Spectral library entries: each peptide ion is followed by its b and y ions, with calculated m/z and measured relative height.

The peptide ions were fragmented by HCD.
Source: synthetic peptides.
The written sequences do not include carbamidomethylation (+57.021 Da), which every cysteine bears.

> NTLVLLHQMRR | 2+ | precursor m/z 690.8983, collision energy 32
175.119	100	y1
216.098	49	b2
329.182	31	b3
420.735	10	y6^2
428.250	28	b4
477.277	10	y7^2
541.334	12	b5
590.319	11	y4
727.378	20	y5
840.462	11	y6
919.536	9	b8
953.546	21	y7
1052.615	11	y8
1206.678	27	b10

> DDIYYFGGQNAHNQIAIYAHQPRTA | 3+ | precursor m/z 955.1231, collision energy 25
231.061	7	b2
344.145	76	b3
355.191	4	y6^2
390.709	2	y7^2
444.257	22	y4
472.241	8	y8^2
507.209	49	b4
528.783	5	y9^2
564.301	7	y10^2
572.315	12	y5
620.844	1	y11^2
670.272	25	b5
684.873	2	y12^2
709.374	16	y6
741.894	4	y13^2
780.411	13	y7
810.424	11	y14^2
812.345	6	b14^2
817.340	9	b6
845.942	6	y15^2
868.887	3	b15^2
874.362	2	b7
902.964	15	y16^2
904.405	6	b16^2
943.474	19	y8
960.947	2	b17^2
966.993	5	y17^2
995.504	23	y18^2
1024.014	100	y19^2
1056.558	9	y9
1097.549	92	y20^2
1127.596	12	y10
1146.527	2	b20^2
1179.080	54	y21^2
1210.556	4	b21^2
1240.680	1	y11
1260.612	25	y22^2

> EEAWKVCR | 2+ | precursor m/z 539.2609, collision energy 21
175.119	8	y1
259.092	26	b2
330.130	26	b3
335.150	15	y2
374.700	10	y5^2
410.218	100	y6^2
434.218	55	y3
474.740	54	y7^2
516.209	16	b4
562.313	62	y4
644.304	4	b5
743.372	9	b6
748.392	41	y5
819.429	34	y6
903.403	3	b7

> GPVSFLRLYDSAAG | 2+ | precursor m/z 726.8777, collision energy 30
147.076	81	y2
155.081	100	b2
218.114	17	y3
254.150	44	b3
341.182	28	b4
517.295	13	b9^2
574.809	18	b10^2
618.325	41	b11^2
653.843	15	b12^2
689.362	13	b13^2
757.436	38	b7
852.421	24	y8
870.520	26	b8
965.505	47	y9
1033.583	47	b9
1112.573	33	y10
1148.610	50	b10
1199.605	95	y11
1235.642	37	b11
1306.679	71	b12

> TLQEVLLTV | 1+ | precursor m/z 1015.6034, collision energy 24
215.139	1	b2
343.198	5	b3
445.302	2	y4
472.240	18	b4
544.370	4	y5
571.309	57	b5
673.413	2	y6
684.393	100	b6
797.477	94	b7
801.472	4	y7
898.524	51	b8

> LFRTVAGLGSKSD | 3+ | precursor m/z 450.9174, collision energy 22
134.045	6	y1
221.077	1	y2
247.116	4	y5^2
303.658	17	y6^2
309.192	5	b5^2
332.169	7	y7^2
344.711	7	b6^2
349.172	4	y3
367.688	5	y8^2
373.221	7	b7^2
429.763	9	b8^2
436.204	10	y4
458.274	1	b9^2
493.225	100	y5
518.309	2	b4
545.796	9	y11^2
606.309	7	y6
609.354	2	b12^2
617.377	14	b5
619.330	15	y12^2
663.331	23	y7
688.414	19	b6
734.368	7	y8
745.436	50	b7
858.520	3	b8

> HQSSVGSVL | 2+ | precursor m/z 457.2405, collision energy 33
132.102	98	y1
231.170	27	y2
266.125	68	b2
270.132	3	b5^2
298.643	3	b6^2
342.159	5	b7^2
353.157	15	b3
440.189	37	b4
539.257	32	b5
596.279	57	b6
683.311	100	b7
782.379	15	b8

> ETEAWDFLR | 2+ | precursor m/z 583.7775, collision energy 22
175.119	15	y1
231.098	16	b2
288.203	13	y2
360.140	8	b3
368.692	6	y5^2
404.211	5	y6^2
431.177	7	b4
435.271	25	y3
468.732	4	y7^2
519.256	4	y8^2
550.298	100	y4
617.257	2	b5
736.378	78	y5
807.415	35	y6
936.457	22	y7
1037.505	1	y8

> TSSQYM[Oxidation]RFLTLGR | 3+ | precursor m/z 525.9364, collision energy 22
189.087	25	b2
232.140	2	y2
345.224	3	y3
404.178	2	b4
431.767	3	y7^2
446.272	16	y4
509.227	4	b8^2
559.356	5	y5
565.769	5	b9^2
586.816	23	y9^2
616.292	1	b10^2
650.845	16	y10^2
694.361	100	y11^2
737.877	21	y12^2

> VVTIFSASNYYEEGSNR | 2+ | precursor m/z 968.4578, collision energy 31
199.144	35	b2
289.162	7	y2
300.192	42	b3
413.276	9	b4
433.215	19	y4
562.258	12	y5
691.301	14	y6
854.364	19	y7
1017.427	21	y8
1131.470	25	y9
1218.502	64	y10
1289.539	55	y11
1376.571	100	y12
1523.640	83	y13
1636.724	12	y14